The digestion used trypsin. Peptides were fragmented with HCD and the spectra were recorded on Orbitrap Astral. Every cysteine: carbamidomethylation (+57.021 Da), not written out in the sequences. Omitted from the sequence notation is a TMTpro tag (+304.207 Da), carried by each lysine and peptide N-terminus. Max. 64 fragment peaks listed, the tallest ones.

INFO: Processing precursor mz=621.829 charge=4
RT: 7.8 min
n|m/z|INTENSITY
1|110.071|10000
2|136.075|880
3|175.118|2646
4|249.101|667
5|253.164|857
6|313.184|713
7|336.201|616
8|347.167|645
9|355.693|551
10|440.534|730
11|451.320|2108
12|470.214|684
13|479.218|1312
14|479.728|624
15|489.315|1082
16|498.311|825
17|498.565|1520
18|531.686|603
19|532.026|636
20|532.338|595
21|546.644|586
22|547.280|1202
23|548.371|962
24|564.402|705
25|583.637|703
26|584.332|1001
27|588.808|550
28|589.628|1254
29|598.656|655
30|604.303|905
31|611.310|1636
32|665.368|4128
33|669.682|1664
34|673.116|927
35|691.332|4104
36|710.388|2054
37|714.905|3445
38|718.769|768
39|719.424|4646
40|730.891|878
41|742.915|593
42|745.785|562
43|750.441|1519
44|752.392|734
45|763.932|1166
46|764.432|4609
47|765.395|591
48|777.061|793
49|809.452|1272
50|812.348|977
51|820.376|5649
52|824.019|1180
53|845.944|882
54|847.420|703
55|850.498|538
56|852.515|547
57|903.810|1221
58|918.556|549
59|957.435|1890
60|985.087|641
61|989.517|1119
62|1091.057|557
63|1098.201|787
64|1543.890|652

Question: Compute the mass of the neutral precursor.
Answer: (m/z − 1.00728) × 4 = 2483.287 Da.

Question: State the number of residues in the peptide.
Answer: It has 20 residues.

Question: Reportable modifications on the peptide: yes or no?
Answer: No.

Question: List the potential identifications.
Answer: SVIDLRPEDVVHESGSLGDR
Est. probability: 99%
Alternatives: none close

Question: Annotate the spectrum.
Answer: imm. H (110.07); y1 (175.12); int. VVH (336.20); y3 (347.17); y9-H2O++ (470.21); y9++ (479.22); y5 (547.28); b13+++ (598.66); y6 (604.30); b9++ (665.37); y7 (691.33); b10++ (714.91); b4 (719.42); b11++ (764.43); y8 (820.38); y9 (957.44)

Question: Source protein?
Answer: Synaptotagmin-like protein 4 (SYTL4, Q96C24), residues 274 to 293.

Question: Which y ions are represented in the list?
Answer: y1, y3, y5, y6, y7, y8 and y9.

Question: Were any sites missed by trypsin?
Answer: No.

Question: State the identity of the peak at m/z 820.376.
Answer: The peak at m/z 820.376 comes from y8, that is, the last 8 residues (ESGSLGDR), charge 1+.